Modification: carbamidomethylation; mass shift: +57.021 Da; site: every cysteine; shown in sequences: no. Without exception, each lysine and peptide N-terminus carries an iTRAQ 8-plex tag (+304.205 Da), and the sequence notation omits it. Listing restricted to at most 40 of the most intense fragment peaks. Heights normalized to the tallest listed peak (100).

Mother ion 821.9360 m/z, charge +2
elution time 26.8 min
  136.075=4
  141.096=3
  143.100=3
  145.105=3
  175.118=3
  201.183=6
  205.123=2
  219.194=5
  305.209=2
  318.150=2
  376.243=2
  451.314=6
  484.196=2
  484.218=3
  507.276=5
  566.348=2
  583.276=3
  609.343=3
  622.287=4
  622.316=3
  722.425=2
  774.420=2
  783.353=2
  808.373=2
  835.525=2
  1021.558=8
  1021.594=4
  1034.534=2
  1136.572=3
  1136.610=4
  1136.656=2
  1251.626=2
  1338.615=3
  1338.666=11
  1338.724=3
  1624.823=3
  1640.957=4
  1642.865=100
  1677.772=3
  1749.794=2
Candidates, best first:
  SDN[Deamidated]GEILYGLTR - 0.99
Monoisotopic mass: 1641.8517 Da; Matched intensity: 60%; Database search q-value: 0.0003; Protein match: O-methyltransferase domain-containing protein (Ahy_B08g093550, A0A444Y6D7); Organism: Arachis hypogaea
Fragment assignments: imm Y (136.075) | y1+ (175.118) | b2+ (507.276) | y5+ (609.343) | b3+ (622.287) | y6+ (722.425) | b5+ (808.373) | y9+ (1021.558) | b7+ (1034.534) | y10+ (1136.610) | y11+ (1251.626) | p+ (1642.865)

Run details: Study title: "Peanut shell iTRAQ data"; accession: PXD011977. This one is from Arachis hypogaea. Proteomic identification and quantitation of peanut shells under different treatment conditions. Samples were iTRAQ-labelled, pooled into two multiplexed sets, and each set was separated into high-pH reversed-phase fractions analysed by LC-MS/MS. Sample conditions: run type: fraction series; material: shell; extract: high-pH reversed-phase peptide fraction; itraq channels: mixed treatment conditions. Digestion of the proteins employed trypsin. Recorded on TripleTOF 5600.